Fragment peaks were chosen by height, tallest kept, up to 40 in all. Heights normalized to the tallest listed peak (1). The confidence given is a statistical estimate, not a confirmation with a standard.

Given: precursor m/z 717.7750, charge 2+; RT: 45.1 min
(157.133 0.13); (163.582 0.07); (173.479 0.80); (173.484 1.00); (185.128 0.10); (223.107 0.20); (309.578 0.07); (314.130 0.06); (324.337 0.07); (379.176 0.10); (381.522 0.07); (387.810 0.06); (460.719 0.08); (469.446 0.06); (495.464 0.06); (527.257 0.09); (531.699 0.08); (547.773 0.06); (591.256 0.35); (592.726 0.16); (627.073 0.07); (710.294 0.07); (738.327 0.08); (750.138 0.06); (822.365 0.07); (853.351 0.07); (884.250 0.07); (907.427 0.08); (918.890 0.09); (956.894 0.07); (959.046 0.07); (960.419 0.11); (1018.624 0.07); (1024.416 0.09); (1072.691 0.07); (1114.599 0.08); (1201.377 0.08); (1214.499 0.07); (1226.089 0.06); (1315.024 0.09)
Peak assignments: y3 +GM(ox)R 379.176; y5 +PD 591.256; y6 +F 738.327; y7 +D 853.351; y9 +GN 1024.416; y10(2+) +C(cam) 592.726; y5-64 527.257; y9-64 960.419; a2 223.107
Best candidate: SYC(cam)GNDFPDGM(ox)R
Assignment confidence: 0.99
PTMs: carbamidomethylation on C3 and oxidation on M11
Elemental formula: C58H83N17O22S2
Calculated monoisotopic mass: 1433.5340 Da
Error: +1.0 ppm
Bonds covered: 6 of 11
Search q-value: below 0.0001
Protein: Phosphoribosylaminoimidazole-succinocarboxamide synthase, chloroplastic (CHLRE_03g202113v5, A8JBQ5)
Location: 177-188

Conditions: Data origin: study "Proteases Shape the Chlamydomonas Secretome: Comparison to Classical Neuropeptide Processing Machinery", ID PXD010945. Derived from Chlamydomonas reinhardtii. Experimental condition: material: soluble secretome of mating gametes; extract: SDS-PAGE gel slice, tryptic digest. The digest was prepared with trypsin. The spectra come from Orbitrap Fusion, and fragmentation was by HCD.